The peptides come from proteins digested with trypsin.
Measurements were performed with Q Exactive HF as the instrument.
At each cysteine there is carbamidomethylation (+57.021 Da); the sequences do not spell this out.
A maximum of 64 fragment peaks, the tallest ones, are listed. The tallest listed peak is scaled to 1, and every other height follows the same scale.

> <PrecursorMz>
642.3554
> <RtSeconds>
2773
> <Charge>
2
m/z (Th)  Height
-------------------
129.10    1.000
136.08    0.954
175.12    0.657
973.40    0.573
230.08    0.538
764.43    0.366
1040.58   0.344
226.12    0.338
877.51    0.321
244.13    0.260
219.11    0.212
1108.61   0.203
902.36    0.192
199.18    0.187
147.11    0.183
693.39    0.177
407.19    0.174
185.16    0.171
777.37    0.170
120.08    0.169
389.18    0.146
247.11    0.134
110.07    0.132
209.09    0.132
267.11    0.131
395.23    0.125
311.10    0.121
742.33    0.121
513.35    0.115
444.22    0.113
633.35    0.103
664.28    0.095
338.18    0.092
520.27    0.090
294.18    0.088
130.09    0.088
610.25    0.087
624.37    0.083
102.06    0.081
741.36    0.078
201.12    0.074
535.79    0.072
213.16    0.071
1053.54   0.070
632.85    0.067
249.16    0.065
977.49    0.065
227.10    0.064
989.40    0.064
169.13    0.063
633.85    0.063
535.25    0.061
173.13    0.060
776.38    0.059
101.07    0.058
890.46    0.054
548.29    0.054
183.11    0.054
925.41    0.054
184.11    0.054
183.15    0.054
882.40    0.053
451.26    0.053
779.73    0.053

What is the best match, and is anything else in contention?
DKYLAAQVTFK (0.99)

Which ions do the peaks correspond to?
- 129.10: y1-H2O
- 136.08: immonium Y
- 764.43: y7
- 1040.58: y9
- 226.12: b2-H2O
- 877.51: y8
- 244.13: b2
- 147.11: y1
- 693.39: y6
- 407.19: b3
- 120.08: immonium F
- 389.18: b3-H2O
- 395.23: y3
- 520.27: b4
- 294.18: y2
- 130.09: y1-NH3
- 227.10: b2-NH3
- 101.07: immonium Q